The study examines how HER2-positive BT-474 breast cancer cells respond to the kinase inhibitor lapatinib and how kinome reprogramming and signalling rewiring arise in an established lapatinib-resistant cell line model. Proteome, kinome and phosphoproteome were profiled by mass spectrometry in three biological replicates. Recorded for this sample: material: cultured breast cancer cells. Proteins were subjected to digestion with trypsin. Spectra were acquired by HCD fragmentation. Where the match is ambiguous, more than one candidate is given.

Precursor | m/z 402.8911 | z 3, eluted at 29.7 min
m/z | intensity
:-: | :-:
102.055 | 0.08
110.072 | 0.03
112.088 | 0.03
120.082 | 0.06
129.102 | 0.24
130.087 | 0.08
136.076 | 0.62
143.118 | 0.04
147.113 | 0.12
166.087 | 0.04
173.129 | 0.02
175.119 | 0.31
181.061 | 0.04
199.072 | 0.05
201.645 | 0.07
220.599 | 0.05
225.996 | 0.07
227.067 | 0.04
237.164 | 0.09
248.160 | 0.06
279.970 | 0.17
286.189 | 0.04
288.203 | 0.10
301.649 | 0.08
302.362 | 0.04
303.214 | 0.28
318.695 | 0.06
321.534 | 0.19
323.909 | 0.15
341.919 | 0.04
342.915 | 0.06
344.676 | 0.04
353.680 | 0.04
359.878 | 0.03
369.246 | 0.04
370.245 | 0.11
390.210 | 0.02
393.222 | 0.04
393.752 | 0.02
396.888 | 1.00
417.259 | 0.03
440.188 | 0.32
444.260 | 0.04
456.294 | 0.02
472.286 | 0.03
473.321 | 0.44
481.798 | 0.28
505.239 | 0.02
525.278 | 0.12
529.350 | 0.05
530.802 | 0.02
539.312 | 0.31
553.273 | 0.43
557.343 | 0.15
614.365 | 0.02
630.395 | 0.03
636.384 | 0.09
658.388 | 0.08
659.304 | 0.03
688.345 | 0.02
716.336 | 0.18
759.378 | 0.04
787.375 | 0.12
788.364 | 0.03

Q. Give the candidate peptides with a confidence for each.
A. EDGRLYAVKR
Estimated probability: 99%
Other candidates: none close

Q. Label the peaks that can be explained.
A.
102.055 → a1
112.088 → imm. R-NH3
136.076 → imm. Y
175.119 → y1
201.645 → y3^2
220.599 → b4-H2O^2
227.067 → b2-H2O
237.164 → y4^2
286.189 → y2-NH3
303.214 → y2
318.695 → y5^2
321.534 → y8^3
359.878 → y9^3
396.888 → p-H2O^3
440.188 → b4-H2O
456.294 → y4-NH3
473.321 → y4
481.798 → y8^2
530.802 → y9-NH3^2
539.312 → y9^2
553.273 → b5-H2O
636.384 → y5
716.336 → b6-H2O
787.375 → b7-H2O
788.364 → b7-NH3